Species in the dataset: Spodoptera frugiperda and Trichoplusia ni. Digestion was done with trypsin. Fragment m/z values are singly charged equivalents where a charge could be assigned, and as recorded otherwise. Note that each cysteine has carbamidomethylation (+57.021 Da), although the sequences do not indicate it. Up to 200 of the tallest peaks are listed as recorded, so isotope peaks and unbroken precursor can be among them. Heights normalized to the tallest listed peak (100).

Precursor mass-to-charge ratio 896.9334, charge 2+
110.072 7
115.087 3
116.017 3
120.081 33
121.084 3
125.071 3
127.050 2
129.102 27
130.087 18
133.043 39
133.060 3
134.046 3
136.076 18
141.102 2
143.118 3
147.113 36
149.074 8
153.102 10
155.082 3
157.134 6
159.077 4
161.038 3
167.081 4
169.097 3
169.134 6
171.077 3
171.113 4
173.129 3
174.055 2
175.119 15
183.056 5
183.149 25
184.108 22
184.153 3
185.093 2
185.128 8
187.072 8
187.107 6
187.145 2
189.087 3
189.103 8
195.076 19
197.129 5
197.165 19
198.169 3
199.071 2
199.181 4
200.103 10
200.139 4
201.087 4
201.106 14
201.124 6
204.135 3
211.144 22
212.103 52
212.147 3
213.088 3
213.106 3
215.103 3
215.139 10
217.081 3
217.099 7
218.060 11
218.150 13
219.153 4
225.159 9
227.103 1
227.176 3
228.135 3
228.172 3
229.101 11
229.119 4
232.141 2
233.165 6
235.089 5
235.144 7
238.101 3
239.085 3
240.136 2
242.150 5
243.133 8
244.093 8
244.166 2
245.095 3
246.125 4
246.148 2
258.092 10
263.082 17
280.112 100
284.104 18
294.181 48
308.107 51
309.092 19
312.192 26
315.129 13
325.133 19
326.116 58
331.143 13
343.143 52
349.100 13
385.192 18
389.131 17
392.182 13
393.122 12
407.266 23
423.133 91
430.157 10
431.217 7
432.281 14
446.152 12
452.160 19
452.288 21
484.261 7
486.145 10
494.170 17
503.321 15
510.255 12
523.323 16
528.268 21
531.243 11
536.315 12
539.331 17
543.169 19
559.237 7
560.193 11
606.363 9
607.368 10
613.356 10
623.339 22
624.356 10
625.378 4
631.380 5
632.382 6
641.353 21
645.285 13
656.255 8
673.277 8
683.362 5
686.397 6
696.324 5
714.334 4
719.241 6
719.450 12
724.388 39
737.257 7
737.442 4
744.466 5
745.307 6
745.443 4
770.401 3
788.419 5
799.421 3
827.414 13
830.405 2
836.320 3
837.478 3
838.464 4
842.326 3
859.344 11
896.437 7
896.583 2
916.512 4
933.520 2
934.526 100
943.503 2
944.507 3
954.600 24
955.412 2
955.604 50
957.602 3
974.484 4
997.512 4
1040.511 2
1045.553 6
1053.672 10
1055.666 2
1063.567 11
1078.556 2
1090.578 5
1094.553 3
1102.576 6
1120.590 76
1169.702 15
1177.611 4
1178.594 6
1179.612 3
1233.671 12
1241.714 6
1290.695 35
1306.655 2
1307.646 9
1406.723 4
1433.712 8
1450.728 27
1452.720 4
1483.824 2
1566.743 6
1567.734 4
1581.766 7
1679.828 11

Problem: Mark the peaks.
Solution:
- y8, 934.526
- y10, 1120.590
- b3-17, 326.116
- b2, 212.103
- b3, 343.143
- y2, 294.181
- Imm-C(cam), 133.043
- y6, 724.388
- y1, 147.113
- y12, 1290.695
- Imm-F, 120.081
- y1-18, 129.102
- y13, 1450.728
- internal PIT, 312.192
- y3, 407.266
- y5, 623.339
- a2, 184.108
- internal PITSEL, 641.353
- internal PITSE, 528.268
- b3-18, 325.133
- b5-17, 543.169
- b2-17, 195.076
- y1-17, 130.087
- internal PMC, 389.131
- a6, 645.285
- internal CGI, 331.143
- internal MCG, 349.100
- y11, 1233.671
- internal PMCG, 446.152
- b5, 560.193
- y9, 1063.567
- b8, 859.344
- b4-17, 486.145
- b6, 673.277
- b6-17, 656.255
- internal PMCGI, 559.237
- internal ITSE, 431.217
- y14, 1581.766
- y10-18, 1102.576
- y9-18, 1045.553
- y8-18, 916.512
- b2 M+1, 213.106
- internal GIG, 228.135
- y7, 837.478
- Imm-F M+1, 121.084
- Imm-C(cam) M+1, 134.046

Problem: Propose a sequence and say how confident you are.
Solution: NPMCGIGEPITSELFK
Assignment confidence: secure, 99%

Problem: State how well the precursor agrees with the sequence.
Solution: The theoretical m/z is 896.9340, which gives an error of -0.7 ppm.